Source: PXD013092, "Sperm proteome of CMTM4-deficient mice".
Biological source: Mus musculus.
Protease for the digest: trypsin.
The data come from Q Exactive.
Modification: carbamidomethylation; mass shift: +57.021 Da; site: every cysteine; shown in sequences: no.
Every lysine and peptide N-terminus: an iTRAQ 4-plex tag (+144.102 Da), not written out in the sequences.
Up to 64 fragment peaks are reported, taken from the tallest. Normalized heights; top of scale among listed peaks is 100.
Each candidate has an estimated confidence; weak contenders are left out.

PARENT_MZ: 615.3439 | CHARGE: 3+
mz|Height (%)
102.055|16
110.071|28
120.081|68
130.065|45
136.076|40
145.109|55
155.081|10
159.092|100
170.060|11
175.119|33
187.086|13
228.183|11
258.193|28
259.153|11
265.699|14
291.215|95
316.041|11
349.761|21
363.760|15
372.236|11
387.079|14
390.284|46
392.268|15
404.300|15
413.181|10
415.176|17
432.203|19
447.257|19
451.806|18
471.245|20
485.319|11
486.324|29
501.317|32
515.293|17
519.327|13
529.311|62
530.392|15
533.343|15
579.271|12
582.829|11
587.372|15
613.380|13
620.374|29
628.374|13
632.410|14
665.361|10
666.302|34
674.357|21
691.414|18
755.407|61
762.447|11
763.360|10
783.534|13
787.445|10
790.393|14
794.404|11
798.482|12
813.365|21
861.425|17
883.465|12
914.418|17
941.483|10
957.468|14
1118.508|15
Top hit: KLPVGFTFSFPCR (secure, 98%)
Mods: only the fixed ones
Bonds covered: 9 of 12
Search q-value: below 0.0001
Protein match: Hexokinase-1 (Hk1, P17710)
Residues: 203-215
Taxon: Mus musculus
Neutral mass: 1843.010 Da
Residues whose order the peaks leave open: K1-L2, P3-V4, P11-C12
Peak assignments: 175.12 (y1); 432.20 (y3); 579.27 (y4); 666.30 (y5); 813.37 (y6); 914.42 (y7); 1118.51 (y9); 530.39 (b2); 265.70 (b2²⁺); 363.76 (b4²⁺); 783.53 (b5); 392.27 (b5²⁺); 415.18 (y3-NH3); 120.08 (immonium F); 145.11 (cleaved tag)